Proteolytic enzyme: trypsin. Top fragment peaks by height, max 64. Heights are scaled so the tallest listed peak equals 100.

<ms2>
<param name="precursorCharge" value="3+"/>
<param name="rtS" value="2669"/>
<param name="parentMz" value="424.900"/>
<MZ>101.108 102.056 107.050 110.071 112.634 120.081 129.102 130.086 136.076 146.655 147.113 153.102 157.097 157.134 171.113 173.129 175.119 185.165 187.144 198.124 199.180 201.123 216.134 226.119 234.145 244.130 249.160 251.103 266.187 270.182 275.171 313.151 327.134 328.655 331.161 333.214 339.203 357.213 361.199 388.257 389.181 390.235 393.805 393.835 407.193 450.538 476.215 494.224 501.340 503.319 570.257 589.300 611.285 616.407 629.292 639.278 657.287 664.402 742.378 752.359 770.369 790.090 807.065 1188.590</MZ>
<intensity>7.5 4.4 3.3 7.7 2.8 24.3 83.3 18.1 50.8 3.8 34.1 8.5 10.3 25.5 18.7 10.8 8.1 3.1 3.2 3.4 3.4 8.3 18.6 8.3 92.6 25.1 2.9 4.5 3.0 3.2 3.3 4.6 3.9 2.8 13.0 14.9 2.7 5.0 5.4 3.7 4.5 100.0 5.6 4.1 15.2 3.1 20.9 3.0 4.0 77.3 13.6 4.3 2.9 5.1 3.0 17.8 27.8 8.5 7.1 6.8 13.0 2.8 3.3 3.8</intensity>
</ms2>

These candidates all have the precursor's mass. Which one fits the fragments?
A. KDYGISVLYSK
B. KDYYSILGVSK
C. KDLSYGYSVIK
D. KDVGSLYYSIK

The answer is B. The counts of b and y ions that match are 4 for A, 11 for B, 3 for C and 2 for D.

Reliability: 99%
Peak labels: a1 (101.108) | y1-H2O (129.102) | y1-NH3 (130.086) | immonium Y (136.076) | y1 (147.113) | int. GV (157.097) | int. LG (171.113) | int. SI-CO (173.129) | int. SI (201.123) | a2 (216.134) | b2-H2O (226.119) | y2 (234.145) | b2 (244.130) | int. YS (251.103) | int. LGV (270.182) | int. YY (327.134) | y3 (333.214) | int. LGVS (357.213) | b3-H2O (389.181) | y4 (390.235) | b3 (407.193) | y5 (503.319) | b4 (570.257) | y6 (616.407) | a5 (629.292) | b5-H2O (639.278) | b5 (657.287) | a6 (742.378) | b6-H2O (752.359) | b6 (770.369)